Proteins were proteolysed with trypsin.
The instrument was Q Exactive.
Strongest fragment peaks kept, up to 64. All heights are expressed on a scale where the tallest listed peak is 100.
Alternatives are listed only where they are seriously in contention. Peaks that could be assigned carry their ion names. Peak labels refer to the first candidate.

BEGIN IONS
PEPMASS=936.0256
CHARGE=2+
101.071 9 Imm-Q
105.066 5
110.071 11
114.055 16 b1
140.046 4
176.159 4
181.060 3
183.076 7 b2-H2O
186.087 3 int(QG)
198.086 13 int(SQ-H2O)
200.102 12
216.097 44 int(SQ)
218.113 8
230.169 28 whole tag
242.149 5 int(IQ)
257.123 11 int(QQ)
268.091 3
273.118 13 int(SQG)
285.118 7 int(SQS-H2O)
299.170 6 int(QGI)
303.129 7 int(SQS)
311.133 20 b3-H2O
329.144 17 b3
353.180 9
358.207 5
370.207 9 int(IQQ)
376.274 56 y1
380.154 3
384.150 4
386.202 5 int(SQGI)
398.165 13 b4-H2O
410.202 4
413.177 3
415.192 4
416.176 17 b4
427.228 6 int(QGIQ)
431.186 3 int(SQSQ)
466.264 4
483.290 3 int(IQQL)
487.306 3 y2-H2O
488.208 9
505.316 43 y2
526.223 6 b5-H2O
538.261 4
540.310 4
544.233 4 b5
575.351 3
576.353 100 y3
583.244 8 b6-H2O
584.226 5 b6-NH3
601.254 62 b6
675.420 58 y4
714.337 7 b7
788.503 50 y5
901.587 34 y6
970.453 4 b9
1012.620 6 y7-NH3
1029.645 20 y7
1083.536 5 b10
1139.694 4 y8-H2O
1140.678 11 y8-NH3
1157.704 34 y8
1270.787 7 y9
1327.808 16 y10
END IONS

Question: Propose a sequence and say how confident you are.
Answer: [Acetyl]-ASQSQGIQQLLVAEK[TMT6plex]
Conf.: 0.99

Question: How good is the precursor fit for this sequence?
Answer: We calculate m/z 936.0254, so the error is +0.2 ppm.